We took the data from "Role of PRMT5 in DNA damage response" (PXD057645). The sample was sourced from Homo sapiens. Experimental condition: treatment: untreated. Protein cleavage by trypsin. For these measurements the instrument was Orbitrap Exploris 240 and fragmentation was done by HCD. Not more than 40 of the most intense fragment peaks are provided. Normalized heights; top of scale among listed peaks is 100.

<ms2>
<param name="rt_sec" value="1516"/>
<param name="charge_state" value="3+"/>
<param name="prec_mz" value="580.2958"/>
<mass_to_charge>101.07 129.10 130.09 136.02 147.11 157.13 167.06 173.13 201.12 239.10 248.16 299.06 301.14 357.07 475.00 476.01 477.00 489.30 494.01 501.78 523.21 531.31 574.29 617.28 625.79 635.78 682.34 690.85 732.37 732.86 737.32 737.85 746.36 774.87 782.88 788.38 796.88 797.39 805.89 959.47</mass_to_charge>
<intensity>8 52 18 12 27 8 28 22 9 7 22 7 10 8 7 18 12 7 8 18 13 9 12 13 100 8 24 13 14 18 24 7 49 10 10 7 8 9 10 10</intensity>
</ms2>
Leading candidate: RSNYSELREDIQTK [90%]
Modifications: none
Elemental formula: C72H119N23O27
Error: +0.6 ppm
Share of listed intensity explained: 61%
Bonds covered: 5 of 13
Observed mass: 1737.866 Da
Ions assigned:
101.07  imm. Q
129.10  y1-H2O
130.09  y1-NH3
147.11  y1
248.16  y2
489.30  y4
501.78  y8^2+
574.29  prec-H2O^3+
617.28  b10-NH3^2+
625.79  b10^2+
682.34  b11^2+
737.32  b6
737.85  b12-NH3^2+
746.36  b12^2+
782.88  y13-H2O^2+
788.38  b13-NH3^2+
796.88  b13^2+
797.39  b13^2+ iso1